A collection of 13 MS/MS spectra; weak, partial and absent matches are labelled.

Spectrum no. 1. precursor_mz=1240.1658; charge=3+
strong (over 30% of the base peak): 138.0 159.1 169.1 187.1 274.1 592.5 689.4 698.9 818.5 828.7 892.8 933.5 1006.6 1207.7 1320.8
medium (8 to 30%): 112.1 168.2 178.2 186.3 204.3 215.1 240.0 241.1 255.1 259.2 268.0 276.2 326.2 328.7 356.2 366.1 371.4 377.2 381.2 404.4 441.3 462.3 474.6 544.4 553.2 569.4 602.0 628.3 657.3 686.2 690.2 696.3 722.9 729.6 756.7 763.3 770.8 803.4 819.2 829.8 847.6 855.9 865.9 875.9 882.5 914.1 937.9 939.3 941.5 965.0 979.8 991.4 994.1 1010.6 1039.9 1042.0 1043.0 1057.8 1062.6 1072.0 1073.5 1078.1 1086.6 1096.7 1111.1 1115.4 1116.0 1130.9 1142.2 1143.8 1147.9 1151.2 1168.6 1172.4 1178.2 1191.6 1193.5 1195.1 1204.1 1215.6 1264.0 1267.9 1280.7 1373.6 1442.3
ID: SVSDPVEDKKEQES(ph)DEEEEEEEEDEPSGATTR, more likely than not; else SVS(ph)DPVEDKKEQESDEEEEEEEEDEPSGATTR, less likely
Same sequence; the site is what is uncertain.
Annotated peaks, assuming the first: 159.1 a2 | 169.1 b2-H2O | 187.1 b2 | 259.2 y2-NH3 | 274.1 b3 | 276.2 y2 | 377.2 y3 | 592.5 y6 | 689.4 y7 | 690.2 y7 iso1 | 818.5 y8 | 828.7 b15-H3PO4²⁺ | 892.8 b16-H3PO4²⁺ | 933.5 y9 | 1006.6 b17²⁺ | 1062.6 y10 | 1086.6 b19-H3PO4²⁺ | 1111.1 y28³⁺ | 1151.2 b20-H3PO4²⁺ | 1191.6 y11 | 1207.7 precursor-H3PO4³⁺ | 1215.6 b21-H3PO4²⁺ | 1320.8 y12 | 1442.3 b24-H2O²⁺

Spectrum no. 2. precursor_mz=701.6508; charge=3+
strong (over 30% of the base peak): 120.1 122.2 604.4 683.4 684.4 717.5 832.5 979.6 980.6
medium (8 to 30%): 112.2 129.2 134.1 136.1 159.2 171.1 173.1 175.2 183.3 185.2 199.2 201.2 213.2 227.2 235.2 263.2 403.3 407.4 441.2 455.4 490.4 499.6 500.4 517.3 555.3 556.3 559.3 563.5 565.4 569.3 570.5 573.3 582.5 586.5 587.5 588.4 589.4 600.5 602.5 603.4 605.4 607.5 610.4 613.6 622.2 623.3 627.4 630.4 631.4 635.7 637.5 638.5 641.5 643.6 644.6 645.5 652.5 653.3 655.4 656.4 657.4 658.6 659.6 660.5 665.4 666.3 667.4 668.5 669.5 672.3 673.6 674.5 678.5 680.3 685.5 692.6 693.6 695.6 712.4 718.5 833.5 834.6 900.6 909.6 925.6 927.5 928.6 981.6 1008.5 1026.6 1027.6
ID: GTGGVDTAAT(ph)GGVFDISNLDR, more likely than not; else GTGGVDT(ph)AATGGVFDISNLDR, less likely; else GT(ph)GGVDTAATGGVFDISNLDR, less likely
Same sequence; the site is what is uncertain.
Annotated peaks, assuming the first: 120.1 F immonium | 159.2 b2 | 175.2 y1 | 403.3 y3 | 407.4 b10-H3PO4²⁺ | 517.3 y4 | 604.4 y5 | 605.4 y5 iso1 | 712.4 b9-H2O | 717.5 y6 | 718.5 y6 iso1 | 832.5 y7 | 833.5 y7 iso1 | 927.5 b12-H3PO4 | 928.6 b12-H3PO4 iso1 | 979.6 y8 | 980.6 y8 iso1 | 1026.6 b13-H3PO4 | 1027.6 b13-H3PO4 iso1

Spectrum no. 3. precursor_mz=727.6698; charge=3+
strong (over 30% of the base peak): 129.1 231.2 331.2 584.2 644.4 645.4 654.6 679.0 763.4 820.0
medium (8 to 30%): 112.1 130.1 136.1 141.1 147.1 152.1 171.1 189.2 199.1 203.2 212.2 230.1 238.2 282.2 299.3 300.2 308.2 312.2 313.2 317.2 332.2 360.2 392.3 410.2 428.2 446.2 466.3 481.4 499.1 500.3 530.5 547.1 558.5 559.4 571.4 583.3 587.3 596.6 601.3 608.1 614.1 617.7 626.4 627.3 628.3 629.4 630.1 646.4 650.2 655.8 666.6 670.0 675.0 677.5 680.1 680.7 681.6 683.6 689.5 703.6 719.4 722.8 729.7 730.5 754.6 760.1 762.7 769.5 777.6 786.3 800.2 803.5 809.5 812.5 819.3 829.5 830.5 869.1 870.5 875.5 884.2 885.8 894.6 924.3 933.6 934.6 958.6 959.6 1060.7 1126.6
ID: ESTQLS(ph)PADLTEGKPTDPSK, almost certain
Annotated peaks: 129.1 y1-H2O | 147.1 y1 | 189.2 a2 | 199.1 b2-H2O | 331.2 y3 | 428.2 b4-H2O or y4-H2O | 446.2 y4 or b4 | 530.5 y10²⁺ | 644.4 y6 or y12²⁺ | 829.5 y8 | 958.6 y9 | 959.6 y9 iso1

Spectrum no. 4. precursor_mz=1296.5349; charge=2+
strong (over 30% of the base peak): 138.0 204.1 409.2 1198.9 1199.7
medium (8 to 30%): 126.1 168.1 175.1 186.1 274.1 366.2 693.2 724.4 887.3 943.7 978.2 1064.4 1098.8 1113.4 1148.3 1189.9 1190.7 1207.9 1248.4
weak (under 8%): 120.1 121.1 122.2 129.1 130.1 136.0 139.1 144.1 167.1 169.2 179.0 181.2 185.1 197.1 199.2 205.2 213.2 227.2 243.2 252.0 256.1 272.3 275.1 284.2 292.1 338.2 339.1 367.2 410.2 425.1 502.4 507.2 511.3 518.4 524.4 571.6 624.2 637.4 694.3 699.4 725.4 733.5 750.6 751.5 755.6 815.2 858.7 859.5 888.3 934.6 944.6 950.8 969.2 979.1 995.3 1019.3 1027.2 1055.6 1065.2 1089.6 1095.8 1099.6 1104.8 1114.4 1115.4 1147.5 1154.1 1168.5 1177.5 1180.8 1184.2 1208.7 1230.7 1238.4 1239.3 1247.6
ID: AES(ph)GDSLGS(ph)EDRDLLYSIDAYR, about even; else AES(ph)GDS(ph)LGSEDRDLLYSIDAYR, about even
Same sequence; the site is what is uncertain.
Annotated peaks, assuming the first: 136.0 Y immonium | 175.1 y1 | 338.2 y2 | 409.2 y3 | 410.2 y3 iso1 | 425.1 b4 | 507.2 y4-NH3 | 524.4 y4 | 637.4 y5 | 693.2 y11²⁺ | 699.4 b8-H3PO4 | 724.4 y6 | 725.4 y6 iso1 | 887.3 y7 | 888.3 y7 iso1 | 978.2 y17-H3PO4²⁺ or b17²⁺ | 995.3 b10-H3PO4 | 1113.4 y9 | 1114.4 y9 iso1

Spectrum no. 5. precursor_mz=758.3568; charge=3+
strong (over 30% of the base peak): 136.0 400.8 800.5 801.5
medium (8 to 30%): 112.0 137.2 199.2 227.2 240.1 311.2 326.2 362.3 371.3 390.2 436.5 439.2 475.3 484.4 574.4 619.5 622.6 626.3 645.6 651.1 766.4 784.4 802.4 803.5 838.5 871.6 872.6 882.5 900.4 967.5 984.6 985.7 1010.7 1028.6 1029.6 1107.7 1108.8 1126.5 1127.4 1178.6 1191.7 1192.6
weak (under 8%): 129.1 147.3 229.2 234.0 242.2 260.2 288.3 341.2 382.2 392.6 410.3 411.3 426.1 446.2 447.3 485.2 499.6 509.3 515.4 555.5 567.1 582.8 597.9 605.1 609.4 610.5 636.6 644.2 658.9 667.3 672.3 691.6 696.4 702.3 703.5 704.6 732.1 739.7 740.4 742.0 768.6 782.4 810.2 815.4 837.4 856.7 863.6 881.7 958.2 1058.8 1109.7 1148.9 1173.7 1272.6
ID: TWTLC(cam)GT(ph)PEYLAPEVIQSK, more likely than not; else TWT(ph)LC(cam)GTPEYLAPEVIQSK, less likely; else T(ph)WTLC(cam)GTPEYLAPEVIQSK, less likely
Same sequence; the site is what is uncertain.
Annotated peaks, assuming the first: 129.1 y1-H2O | 136.0 Y immonium | 147.3 y1 | 260.2 a2 | 362.3 y3 | 371.3 b3-H2O | 400.8 y7²⁺ | 436.5 y8²⁺ | 475.3 y4 | 574.4 y5 | 645.6 b10²⁺ | 703.5 y6 | 782.4 y7-H2O | 800.5 y7 | 801.5 y7 iso1 | 837.4 y15-H3PO4²⁺ | 871.6 y8 | 900.4 b7 | 984.6 y9 | 985.7 y9 iso1 | 1126.5 b9 | 1127.4 b9 iso1

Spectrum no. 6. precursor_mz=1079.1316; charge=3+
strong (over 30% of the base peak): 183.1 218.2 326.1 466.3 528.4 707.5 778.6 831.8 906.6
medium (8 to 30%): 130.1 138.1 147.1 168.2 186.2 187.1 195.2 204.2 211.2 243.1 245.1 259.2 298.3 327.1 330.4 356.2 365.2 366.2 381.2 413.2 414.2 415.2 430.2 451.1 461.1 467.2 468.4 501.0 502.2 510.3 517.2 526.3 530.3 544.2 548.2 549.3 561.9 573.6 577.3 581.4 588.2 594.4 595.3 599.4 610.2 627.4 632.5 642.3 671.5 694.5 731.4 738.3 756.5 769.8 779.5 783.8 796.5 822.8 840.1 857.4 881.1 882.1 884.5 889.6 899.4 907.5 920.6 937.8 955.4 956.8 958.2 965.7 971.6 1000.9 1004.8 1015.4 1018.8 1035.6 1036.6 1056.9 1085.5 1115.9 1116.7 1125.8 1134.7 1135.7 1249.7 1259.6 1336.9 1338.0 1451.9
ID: ESPFSS(ph)EEEEEDVPLDSDVEQALQTFAK, about even; else ES(ph)PFSSEEEEEDVPLDSDVEQALQTFAK, less likely; else ESPFS(ph)SEEEEEDVPLDSDVEQALQTFAK, less likely
Same sequence; the site is what is uncertain.
Annotated peaks, assuming the first: 147.1 y1 | 183.1 y3²⁺ | 218.2 y2 | 365.2 y3 | 466.3 y4 | 467.2 y4 iso1 | 530.3 b5-H2O | 548.2 b5 | 577.3 y5-NH3 | 594.4 y5 | 707.5 y6 | 778.6 y7 | 779.5 y7 iso1 | 831.8 y15²⁺ | 881.1 y16²⁺ | 906.6 y8 | 907.5 y8 iso1 | 1035.6 y9 | 1134.7 y10 | 1249.7 y11 | 1336.9 b24-H3PO4²⁺ or y12

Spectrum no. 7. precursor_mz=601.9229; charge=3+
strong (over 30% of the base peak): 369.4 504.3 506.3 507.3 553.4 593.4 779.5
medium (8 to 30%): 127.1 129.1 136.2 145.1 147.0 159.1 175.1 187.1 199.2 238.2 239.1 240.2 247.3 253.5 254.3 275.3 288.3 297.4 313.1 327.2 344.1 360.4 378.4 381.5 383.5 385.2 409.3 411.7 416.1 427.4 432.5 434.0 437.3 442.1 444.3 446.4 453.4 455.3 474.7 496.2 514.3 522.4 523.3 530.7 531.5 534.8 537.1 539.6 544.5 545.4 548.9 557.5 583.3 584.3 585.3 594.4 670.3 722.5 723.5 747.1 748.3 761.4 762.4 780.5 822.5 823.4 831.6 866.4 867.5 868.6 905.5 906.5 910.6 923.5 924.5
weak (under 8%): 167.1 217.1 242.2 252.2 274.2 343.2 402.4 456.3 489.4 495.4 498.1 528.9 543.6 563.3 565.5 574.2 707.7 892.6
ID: THSTSSS(ph)LGSGESPFSR, about even; else THSTSS(ph)SLGSGESPFSR, less likely; else THSTS(ph)SSLGSGESPFSR, less likely
Same sequence; the site is what is uncertain.
Annotated peaks, assuming the first: 175.1 y1 | 239.1 b2 | 409.3 y3 | 427.4 b4 | 434.0 y8²⁺ | 489.4 y4-NH3 | 504.3 b10-H2O²⁺ | 506.3 y4 | 514.3 b5 | 553.4 y11-H3PO4²⁺ | 557.5 b12-H3PO4²⁺ | 583.3 b6-H2O | 593.4 y5 | 594.4 y5 iso1 | 722.5 y6 | 779.5 y7 | 866.4 y8 | 923.5 y9

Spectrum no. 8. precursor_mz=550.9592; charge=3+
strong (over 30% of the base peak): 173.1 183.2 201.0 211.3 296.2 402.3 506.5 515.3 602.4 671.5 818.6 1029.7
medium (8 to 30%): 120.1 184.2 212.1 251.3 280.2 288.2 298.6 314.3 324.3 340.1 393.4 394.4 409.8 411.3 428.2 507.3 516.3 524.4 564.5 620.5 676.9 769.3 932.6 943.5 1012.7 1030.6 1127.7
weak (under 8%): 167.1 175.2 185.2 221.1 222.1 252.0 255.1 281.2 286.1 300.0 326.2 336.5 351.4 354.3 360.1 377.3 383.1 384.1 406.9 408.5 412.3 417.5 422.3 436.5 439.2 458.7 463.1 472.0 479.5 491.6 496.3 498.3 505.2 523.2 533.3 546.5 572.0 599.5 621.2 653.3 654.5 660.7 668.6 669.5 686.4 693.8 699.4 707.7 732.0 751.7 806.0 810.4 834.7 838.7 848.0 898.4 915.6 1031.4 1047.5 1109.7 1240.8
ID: ISLPLPNFS(ph)SLNLR, almost certain
Annotated peaks: 120.1 F immonium | 173.1 a2 | 175.2 y1 | 183.2 b2-H2O | 201.0 b2 | 288.2 y2 | 296.2 b3-H2O | 314.3 b3 | 402.3 y3 | 409.8 y7-H3PO4²⁺ | 411.3 b4 | 412.3 b4 iso1 | 458.7 y7²⁺ | 515.3 y4 | 516.3 y4 iso1 | 524.4 b5 | 564.5 y9²⁺ | 572.0 y10-H3PO4²⁺ | 602.4 y5 | 620.5 y11-H3PO4²⁺ | 669.5 y11²⁺ | 671.5 y6-H3PO4 | 676.9 y12-H3PO4²⁺ | 769.3 y6 | 932.6 y8-H3PO4 | 1127.7 y9

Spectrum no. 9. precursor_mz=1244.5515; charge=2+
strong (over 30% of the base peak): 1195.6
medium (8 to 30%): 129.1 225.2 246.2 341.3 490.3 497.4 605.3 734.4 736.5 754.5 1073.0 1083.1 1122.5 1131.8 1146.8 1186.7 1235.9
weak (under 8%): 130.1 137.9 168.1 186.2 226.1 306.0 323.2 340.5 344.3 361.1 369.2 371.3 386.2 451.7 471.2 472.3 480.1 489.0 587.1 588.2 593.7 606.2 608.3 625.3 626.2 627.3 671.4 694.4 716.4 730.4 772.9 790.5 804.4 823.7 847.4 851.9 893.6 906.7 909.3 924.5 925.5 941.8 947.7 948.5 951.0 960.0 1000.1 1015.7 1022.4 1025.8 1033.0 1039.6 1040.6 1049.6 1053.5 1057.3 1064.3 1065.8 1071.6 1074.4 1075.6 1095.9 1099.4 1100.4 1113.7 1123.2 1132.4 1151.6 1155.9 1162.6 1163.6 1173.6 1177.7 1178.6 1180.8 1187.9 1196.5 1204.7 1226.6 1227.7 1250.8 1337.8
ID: KPDGVKES(ph)TESSNTTIEDEDVK, more likely than not; else KPDGVKEST(ph)ESSNTTIEDEDVK, less likely; else KPDGVKESTES(ph)SNTTIEDEDVK, less likely
Same sequence; the site is what is uncertain.
Annotated peaks, assuming the first: 129.1 y1-H2O | 246.2 y2 | 323.2 b3-H2O | 341.3 b3 | 344.3 y3-NH3 | 472.3 y4-H2O | 490.3 y4 | 497.4 b5 | 605.3 y5 | 606.2 y5 iso1 | 608.3 b6-NH3 | 716.4 y6-H2O | 734.4 y6 | 736.5 b7-H2O | 754.5 b7 | 847.4 y7 | 924.5 b9-H3PO4 | 948.5 y8 | 1049.6 y9 | 1053.5 b10-H3PO4 | 1073.0 b20-H3PO4²⁺ | 1083.1 y20-H3PO4²⁺ | 1122.5 b21-H3PO4²⁺ or b20²⁺ | 1131.8 y21-H3PO4²⁺ or y20²⁺ | 1151.6 b10 | 1163.6 y10 | 1195.6 precursor-H3PO4²⁺ | 1227.7 b12-H3PO4 | 1235.9 precursor-H2O²⁺ | 1337.8 y12

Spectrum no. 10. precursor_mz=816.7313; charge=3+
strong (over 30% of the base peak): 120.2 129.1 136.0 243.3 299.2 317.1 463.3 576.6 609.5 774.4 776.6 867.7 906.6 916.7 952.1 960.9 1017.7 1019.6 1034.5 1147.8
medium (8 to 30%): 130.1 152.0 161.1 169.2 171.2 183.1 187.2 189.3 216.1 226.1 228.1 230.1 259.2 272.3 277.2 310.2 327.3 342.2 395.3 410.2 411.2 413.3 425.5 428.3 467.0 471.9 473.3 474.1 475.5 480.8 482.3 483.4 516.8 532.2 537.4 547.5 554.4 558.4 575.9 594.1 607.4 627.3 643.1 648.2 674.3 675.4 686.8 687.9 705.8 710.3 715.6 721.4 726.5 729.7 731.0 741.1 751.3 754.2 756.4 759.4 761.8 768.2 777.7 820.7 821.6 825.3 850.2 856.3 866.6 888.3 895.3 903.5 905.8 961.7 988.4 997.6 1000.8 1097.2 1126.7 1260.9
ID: TSQIGES(ph)FEEILEETVISTKK, almost certain
Annotated peaks: 120.2 F immonium | 129.1 y1-H2O | 161.1 a2 | 171.2 b2-H2O | 189.3 b2 | 299.2 b3-H2O | 317.1 b3 | 413.3 b4-NH3 | 463.3 y4 | 558.4 y5-H2O | 576.6 y5 | 675.4 y6 | 776.6 y7 | 905.8 y8 | 1017.7 y18-H3PO4²⁺ or y9-NH3 | 1034.5 y9 | 1147.8 y10 | 1260.9 y11

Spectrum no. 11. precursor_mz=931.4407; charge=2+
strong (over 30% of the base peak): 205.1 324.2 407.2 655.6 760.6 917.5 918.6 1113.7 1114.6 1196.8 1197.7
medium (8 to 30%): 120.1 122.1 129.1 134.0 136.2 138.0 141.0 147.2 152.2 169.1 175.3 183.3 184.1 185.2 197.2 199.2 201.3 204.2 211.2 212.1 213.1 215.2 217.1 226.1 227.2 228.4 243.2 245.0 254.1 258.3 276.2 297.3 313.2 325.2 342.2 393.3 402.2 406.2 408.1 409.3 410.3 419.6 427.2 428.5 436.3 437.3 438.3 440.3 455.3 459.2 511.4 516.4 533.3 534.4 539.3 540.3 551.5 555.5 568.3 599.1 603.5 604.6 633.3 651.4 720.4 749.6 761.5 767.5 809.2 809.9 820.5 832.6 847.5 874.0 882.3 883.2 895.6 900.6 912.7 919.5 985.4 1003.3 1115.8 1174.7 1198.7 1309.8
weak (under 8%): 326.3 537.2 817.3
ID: EDPLLT(ph)PVPASENPFR, almost certain
Annotated peaks: 120.1 F immonium | 175.3 y1 | 217.1 a2 | 227.2 b2-H2O | 245.0 b2 | 324.2 b3-H2O | 342.2 b3 | 402.2 y3-NH3 | 427.2 a4 | 437.3 b4-H2O | 455.3 b4 | 533.3 y4 | 540.3 a5 | 568.3 b5 | 651.4 b6-H3PO4 | 655.6 y12-H3PO4²⁺ | 760.6 y14-H3PO4²⁺ | 820.5 y7 | 847.5 b8-H3PO4 | 917.5 y8 | 918.6 y8 iso1 | 1113.7 y10 | 1114.6 y10 iso1 | 1196.8 y11-H3PO4 | 1197.7 y11-H3PO4 iso1 | 1309.8 y12-H3PO4

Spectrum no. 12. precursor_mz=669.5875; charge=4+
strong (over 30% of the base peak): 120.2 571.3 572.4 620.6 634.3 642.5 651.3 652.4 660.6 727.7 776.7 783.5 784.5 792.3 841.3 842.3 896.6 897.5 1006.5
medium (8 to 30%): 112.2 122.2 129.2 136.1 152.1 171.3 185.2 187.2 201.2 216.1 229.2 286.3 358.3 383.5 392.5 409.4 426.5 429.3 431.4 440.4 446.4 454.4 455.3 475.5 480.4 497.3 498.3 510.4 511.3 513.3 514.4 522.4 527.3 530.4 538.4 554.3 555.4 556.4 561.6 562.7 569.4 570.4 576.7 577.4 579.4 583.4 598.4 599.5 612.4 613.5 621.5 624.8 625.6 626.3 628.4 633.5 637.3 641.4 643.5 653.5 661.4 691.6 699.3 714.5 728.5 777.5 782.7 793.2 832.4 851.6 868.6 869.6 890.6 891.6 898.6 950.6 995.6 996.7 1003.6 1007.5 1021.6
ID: VIHDNFGIVEGLMTTVHAITAT(ph)QK, almost certain
Annotated peaks: 120.2 F immonium | 185.2 a2 | 498.3 b9²⁺ | 527.3 y4 | 530.4 y5-H3PO4 | 579.4 b5 | 628.4 y5 | 642.5 y12-H3PO4²⁺ | 691.6 y12²⁺ | 714.5 y7-H3PO4 | 727.7 y14-H3PO4²⁺ | 776.7 y14²⁺ | 783.5 b7 | 784.5 b7 iso1 | 841.3 y15²⁺ | 851.6 y8-H3PO4 | 890.6 y16²⁺ | 896.6 b8 | 897.5 b8 iso1 | 950.6 y9-H3PO4 | 995.6 b9

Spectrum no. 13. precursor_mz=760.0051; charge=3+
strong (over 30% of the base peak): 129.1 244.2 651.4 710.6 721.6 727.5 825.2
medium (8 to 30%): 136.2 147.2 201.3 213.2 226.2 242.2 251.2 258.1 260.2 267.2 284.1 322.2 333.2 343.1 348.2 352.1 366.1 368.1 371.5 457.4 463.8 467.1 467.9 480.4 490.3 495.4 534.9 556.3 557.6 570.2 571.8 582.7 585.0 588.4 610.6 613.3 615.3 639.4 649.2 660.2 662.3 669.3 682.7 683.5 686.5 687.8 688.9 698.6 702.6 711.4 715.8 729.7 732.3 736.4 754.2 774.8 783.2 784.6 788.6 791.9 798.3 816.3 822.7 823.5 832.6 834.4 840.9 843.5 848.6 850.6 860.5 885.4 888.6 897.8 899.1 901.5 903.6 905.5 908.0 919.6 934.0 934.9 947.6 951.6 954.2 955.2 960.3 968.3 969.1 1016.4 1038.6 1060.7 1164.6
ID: DLHESSFSLS(ph)GSQIDDHVPK, about even; else DLHESSFSLSGS(ph)QIDDHVPK, about even
Same sequence; the site is what is uncertain.
Annotated peaks, assuming the first: 129.1 y1-H2O | 147.2 y1 | 201.3 a2 | 244.2 y2 | 343.1 y3 | 480.4 y4 | 495.4 b4 | 571.8 b11-H3PO4²⁺ | 651.4 b6-H2O or y18-H3PO4³⁺ | 669.3 b6 | 710.6 y6 | 727.5 precursor-H3PO4³⁺ | 816.3 b7 | 823.5 y7 | 885.4 b8-H2O | 903.6 b8 | 919.6 b17-H3PO4²⁺ | 951.6 y8 | 1038.6 y9

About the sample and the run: Sample organism: Homo sapiens. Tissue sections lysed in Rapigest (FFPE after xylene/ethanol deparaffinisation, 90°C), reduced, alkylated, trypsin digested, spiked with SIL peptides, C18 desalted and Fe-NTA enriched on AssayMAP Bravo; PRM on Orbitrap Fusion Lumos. Measurements were performed with Orbitrap Fusion Lumos as the instrument. The fragment scans are low resolution (about ±0.5 m/z).